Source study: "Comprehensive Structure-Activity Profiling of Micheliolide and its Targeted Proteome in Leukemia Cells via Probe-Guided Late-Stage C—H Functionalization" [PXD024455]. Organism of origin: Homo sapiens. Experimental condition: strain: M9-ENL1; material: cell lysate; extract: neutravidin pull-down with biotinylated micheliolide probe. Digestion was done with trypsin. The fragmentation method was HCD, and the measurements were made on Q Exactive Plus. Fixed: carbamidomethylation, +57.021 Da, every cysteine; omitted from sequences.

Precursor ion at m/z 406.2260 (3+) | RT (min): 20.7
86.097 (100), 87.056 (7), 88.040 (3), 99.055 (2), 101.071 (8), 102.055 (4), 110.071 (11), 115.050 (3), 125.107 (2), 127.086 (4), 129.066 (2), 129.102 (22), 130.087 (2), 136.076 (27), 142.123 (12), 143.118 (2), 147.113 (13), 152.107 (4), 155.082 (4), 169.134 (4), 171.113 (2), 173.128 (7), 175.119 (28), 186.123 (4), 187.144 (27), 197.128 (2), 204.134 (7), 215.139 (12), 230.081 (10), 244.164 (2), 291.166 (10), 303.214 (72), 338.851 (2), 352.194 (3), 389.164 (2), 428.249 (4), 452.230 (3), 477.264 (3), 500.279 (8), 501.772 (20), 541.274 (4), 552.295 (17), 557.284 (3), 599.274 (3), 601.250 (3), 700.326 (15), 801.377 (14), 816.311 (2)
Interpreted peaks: y1 (175.119); y2 (303.214); y5^2+ (352.194); y7^2+ (452.230); y8^2+ (501.772); y9^2+ (552.295); b2 (215.139); b2-18 (197.128); a2 (187.144); VA-28 internal (143.118); VA internal (171.113); imm L/I (86.097); imm D (88.040); imm E (102.055)
Peptide: LTVAEERDKR 99%
PTMs: none
Calculated monoisotopic mass: 1215.6571 Da
Precursor mass error: -0.8 ppm
Bond coverage: 6 of 9
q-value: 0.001
Protein's organism: Homo sapiens
Residues whose order the peaks leave open: A4-E5, E6-D8